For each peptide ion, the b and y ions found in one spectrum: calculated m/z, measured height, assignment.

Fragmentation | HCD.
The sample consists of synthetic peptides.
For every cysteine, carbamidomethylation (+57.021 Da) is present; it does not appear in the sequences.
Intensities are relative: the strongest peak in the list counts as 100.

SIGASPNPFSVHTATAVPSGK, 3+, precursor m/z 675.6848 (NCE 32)
147.113 4 y1
201.123 29 b2
204.134 10 y2
258.145 28 b3
291.166 7 y3
329.182 6 b4
388.219 100 y4
416.214 3 b5
484.762 2 y10++
487.287 7 y5
534.296 1 y11++
558.325 4 y6
577.812 2 y12++
627.310 1 b7
651.346 3 y13++
659.372 6 y7
699.872 39 y14++
730.409 6 y8
756.894 6 y15++
805.420 27 y16++
831.457 8 y9
848.936 11 y17++
884.455 2 y18++
912.966 20 y19++
968.516 13 y10
969.508 6 y20++
1067.584 4 y11
1154.616 4 y12
1301.685 2 y13
1398.738 8 y14
1512.781 1 y15

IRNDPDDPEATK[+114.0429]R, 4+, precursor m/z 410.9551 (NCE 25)
175.119 5 y1
250.135 26 b4++
259.656 3 y3++
270.192 5 b2
272.484 14 y6+++
295.174 5 y4++
298.661 7 b5++
310.826 2 y7+++
356.175 20 b6++
381.519 3 y9+++
384.235 10 b3
408.222 100 y6++
413.688 23 b7++
417.257 9 y2
462.215 4 b8++
465.736 11 y7++
499.262 82 b4
518.305 22 y3
523.249 3 y8++
526.736 3 b9++
571.775 15 y9++
589.342 41 y4
596.315 4 b5
711.342 14 b6
718.384 20 y5
815.437 8 y6
826.369 23 b7
930.464 2 y7

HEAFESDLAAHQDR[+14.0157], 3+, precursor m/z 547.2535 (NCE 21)
189.135 10 y1
267.109 35 b2
285.143 15 y4++
320.662 10 y5++
338.146 3 b3
356.180 11 y6++
412.722 44 y7++
432.220 13 y3
465.204 13 b8++
485.214 4 b4
500.722 15 b9++
513.752 3 y9++
536.241 9 b10++
569.279 25 y4
578.273 9 y10++
604.770 12 b11++
614.257 4 b5
640.316 21 y5
651.807 16 y11++
668.799 3 b12++
687.326 100 y12++
711.353 19 y6
726.313 13 b13++
751.847 49 y13++
816.316 36 b7
929.400 10 b8
1000.437 4 b9
1071.474 9 b10

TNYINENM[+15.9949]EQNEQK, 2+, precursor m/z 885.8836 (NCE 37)
147.113 4 y1
216.098 100 b2
275.171 6 y2
379.161 30 b3
404.214 3 y3
518.257 12 y4
646.315 5 y5
775.358 5 y6
922.393 2 y7
1036.436 3 y8
1165.479 2 y9
1279.522 3 y10

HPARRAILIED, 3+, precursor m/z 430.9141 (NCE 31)
134.045 35 y1
235.119 3 b2
263.087 3 y2
345.201 2 b6++
401.743 14 b7++
458.285 100 b8++
514.827 64 b9++
577.338 46 y10++
579.349 42 b10++

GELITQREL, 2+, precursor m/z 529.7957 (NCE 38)
132.102 6 y1
187.071 38 b2
300.155 19 b3
417.246 7 y3
545.304 14 y4
646.352 100 y5
759.436 47 y6
872.520 17 y7

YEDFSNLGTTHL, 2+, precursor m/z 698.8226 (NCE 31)
269.161 57 y2
293.113 70 b2
370.208 37 y3
408.140 74 b3
471.256 14 y4
528.278 71 y5
555.209 3 b4
641.362 33 y6
755.405 31 y7
842.437 73 y8
869.368 3 b7
989.505 36 y9
1104.532 100 y10
1233.575 17 y11

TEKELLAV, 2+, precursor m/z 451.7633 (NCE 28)
118.086 100 y1
189.123 62 y2
231.098 12 b2
301.163 1 b5++
302.207 2 y3
357.705 4 b6++
359.193 5 b3
393.224 3 b7++
488.235 10 b4
601.319 33 b5
714.403 43 b6
785.440 33 b7
801.472 3 y7

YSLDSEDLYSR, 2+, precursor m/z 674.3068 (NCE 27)
175.119 4 y1
251.103 53 b2
262.151 14 y2
364.187 2 b3
425.214 17 y3
435.204 1 y7++
479.214 14 b4
538.298 17 y4
549.259 13 y9++
566.246 2 b5
592.775 2 y10++
653.325 28 y5
695.288 1 b6
782.368 22 y6
810.315 2 b7
869.400 68 y7
984.427 100 y8
1097.511 63 y9
1184.543 38 y10

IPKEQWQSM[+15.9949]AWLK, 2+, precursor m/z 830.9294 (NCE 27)
147.113 12 y1
211.144 12 b2
260.197 27 y2
339.239 15 b3
446.276 10 y3
468.282 18 b4
517.313 5 y4
596.340 12 b5
608.295 2 b10++
701.335 10 b11++
725.861 38 y11++
751.381 12 y6
757.877 10 b12++
774.387 100 y12++
782.420 12 b6
879.439 12 y7
910.478 10 b7
1065.519 18 y8
1144.546 2 b9
1193.577 10 y9
1215.583 5 b10
1322.620 12 y10
1450.715 8 y11

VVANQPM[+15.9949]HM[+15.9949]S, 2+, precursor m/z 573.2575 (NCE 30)
199.144 89 b2
270.181 19 b3
384.224 18 b4
390.144 23 y3
438.671 7 y7++
474.189 11 y8++
512.283 14 b5
523.723 13 y9++
634.232 100 y5
762.291 11 y6
876.334 28 y7
947.371 81 y8